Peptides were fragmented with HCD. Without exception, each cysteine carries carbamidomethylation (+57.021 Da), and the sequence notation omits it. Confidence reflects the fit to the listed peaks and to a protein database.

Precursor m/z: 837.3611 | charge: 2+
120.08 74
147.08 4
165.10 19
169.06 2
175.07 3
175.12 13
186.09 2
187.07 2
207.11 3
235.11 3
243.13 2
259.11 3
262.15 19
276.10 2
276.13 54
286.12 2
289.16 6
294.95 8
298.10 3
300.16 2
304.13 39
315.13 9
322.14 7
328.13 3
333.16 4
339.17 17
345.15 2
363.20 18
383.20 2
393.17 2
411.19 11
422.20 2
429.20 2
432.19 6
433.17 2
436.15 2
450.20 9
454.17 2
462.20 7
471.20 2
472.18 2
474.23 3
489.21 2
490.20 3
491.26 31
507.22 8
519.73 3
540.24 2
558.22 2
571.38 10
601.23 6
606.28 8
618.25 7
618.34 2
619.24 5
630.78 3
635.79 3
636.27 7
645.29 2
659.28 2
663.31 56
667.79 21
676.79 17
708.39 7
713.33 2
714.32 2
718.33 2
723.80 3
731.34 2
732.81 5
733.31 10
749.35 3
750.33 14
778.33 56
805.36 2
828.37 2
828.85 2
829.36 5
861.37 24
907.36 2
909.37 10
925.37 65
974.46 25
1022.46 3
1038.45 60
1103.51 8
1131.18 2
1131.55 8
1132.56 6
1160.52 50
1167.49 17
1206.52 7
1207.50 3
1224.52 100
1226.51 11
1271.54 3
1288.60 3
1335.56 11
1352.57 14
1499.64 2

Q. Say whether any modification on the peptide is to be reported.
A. Yes. Modification entry: oxidation on M8.

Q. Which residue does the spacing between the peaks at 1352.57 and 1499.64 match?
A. The peaks are 147.07 apart, matching phenylalanine (F) with residue mass 147.07.

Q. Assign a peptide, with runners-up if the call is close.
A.
1. SSFQGELM[+15.9949]DGDQTSR (confidence 99%)

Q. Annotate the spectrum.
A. y11 at 1224.52, immonium F at 120.08, y8 at 925.37, y9 at 1038.45, y6 at 663.31, y7 at 778.33, int FQ at 276.13, y11-CH4SO at 1160.52, b3-H2O at 304.13, y4 at 491.26, y9-CH4SO at 974.46, y8-CH4SO at 861.37, y12-H2O++ at 667.79, y2 at 262.15, y3 at 363.20, y10 at 1167.49, y12++ at 676.79, y12 at 1352.57, y13++ at 750.33, y1 at 175.12, y12-NH3 at 1335.56, b4 at 450.20, int QGE at 315.13, y5 at 606.28, b5 at 507.22, b6 at 636.27, int FQGE at 462.20, b3 at 322.14, b6-H2O at 618.25, b4-H2O at 432.19, b6-NH3 at 619.24, a2 at 147.08, int FQG at 333.16, y4-NH3 at 474.23, int SF at 235.11, b7 at 749.35, int SF-CO at 207.11, b5-NH3 at 490.20, b2 at 175.07, y9++ at 519.73, p-NH3++ at 828.85, y13-CH4SO++ at 718.33, b7-H2O at 731.34, p-CH4SO++ at 805.36, y13 at 1499.64, int EL at 243.13, b5-H2O at 489.21, y8-H2O at 907.36, int GEL at 300.16, b4-NH3 at 433.17, int QG at 186.09, a4 at 422.20, y6-H2O at 645.29, int GE-H2O at 169.06, int GE at 187.07

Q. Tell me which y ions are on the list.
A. y1, y2, y3, y4, y5, y6, y7, y8, y9, y10, y11, y12 and y13.

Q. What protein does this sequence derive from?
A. E3 ubiquitin-protein ligase RNF34 (RNF34, Q969K3), residues 191 to 205.